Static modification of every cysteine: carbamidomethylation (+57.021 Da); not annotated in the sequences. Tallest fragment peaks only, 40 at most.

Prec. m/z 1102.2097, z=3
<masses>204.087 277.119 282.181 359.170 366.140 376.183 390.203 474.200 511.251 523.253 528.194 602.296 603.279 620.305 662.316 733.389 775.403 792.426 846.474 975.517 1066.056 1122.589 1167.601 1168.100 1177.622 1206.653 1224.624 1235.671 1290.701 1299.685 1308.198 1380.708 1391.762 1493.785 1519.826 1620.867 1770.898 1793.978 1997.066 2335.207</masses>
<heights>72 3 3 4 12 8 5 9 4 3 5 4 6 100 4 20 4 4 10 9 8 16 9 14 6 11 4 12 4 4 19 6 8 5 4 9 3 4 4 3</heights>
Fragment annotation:
- 204.087: oxonium HexNAc
- 277.119: internal FE
- 282.181: b(3)+
- 359.170: internal PFN
- 366.140: oxonium HexHexNAc
- 376.183: y(3)+
- 390.203: internal IFE
- 474.200: internal PFND
- 511.251: internal PEGNI
- 523.253: y(4)+
- 528.194: oxonium Hex2HexNAc
- 602.296: y(5)-H2O+
- 603.279: y(5)-NH3+
- 620.305: y(5)+
- 662.316: b(7)-NH3+
- 733.389: y(6)+
- 775.403: b(8)-NH3+
- 792.426: b(8)+
- 846.474: y(7)+
- 975.517: y(8)+
- 1066.056: y(19)++
- 1122.589: y(9)+
- 1177.622: b(12)+
- 1206.653: Y0++
- 1235.671: y(10)+
- 1290.701: b(13)+
- 1308.198: Y1++
- 1391.762: y(12)+
- 1519.826: y(13)+
- 1620.867: y(14)+
Top hit: APIPEGN(+892.32)ITQGVIFELLPFNDK (0.90)
Chemical formula: C146H230N28O58
Calculated monoisotopic mass: 3303.5909 Da
Matched intensity: 87%
Backbone bonds with an ion: 12 of 21
Precursor neutral mass: 3303.607 Da
Residues the ladder does not order: A1-I3, P4-I8, G11-V12, N20-K22

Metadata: Sample organism: Galleria mellonella. Sample details: material: saliva; time: larva; medium: beeswax. The peptides come from proteins digested with trypsin. MS/MS acquired on Q Exactive HF.